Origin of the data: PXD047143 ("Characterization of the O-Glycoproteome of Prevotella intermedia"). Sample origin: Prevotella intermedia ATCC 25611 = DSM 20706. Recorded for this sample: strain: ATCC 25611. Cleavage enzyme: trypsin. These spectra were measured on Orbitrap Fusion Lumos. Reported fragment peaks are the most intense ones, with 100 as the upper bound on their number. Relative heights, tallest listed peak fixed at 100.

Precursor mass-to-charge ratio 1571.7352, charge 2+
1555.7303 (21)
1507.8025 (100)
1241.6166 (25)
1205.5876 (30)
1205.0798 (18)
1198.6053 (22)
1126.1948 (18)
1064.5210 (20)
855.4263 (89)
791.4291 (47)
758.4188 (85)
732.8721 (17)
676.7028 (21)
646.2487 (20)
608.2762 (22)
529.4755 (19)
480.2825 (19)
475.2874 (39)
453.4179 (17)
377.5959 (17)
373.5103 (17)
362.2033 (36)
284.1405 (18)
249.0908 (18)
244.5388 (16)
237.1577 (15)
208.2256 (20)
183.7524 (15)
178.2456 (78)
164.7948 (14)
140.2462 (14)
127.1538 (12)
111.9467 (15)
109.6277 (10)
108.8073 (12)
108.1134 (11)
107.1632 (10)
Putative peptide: M[+15.9949]TAGSEAAPDVNNSLIKDDFEYPWINTK
Estimated probability: 60%
Neutral mass: 3141.456 Da
Fragment assignments:
b(2)	249.0908
y(3)	362.2033
y(4)	475.2874
b(7)-H2O	646.2487
y(6)	758.4188
y(12)	1555.7303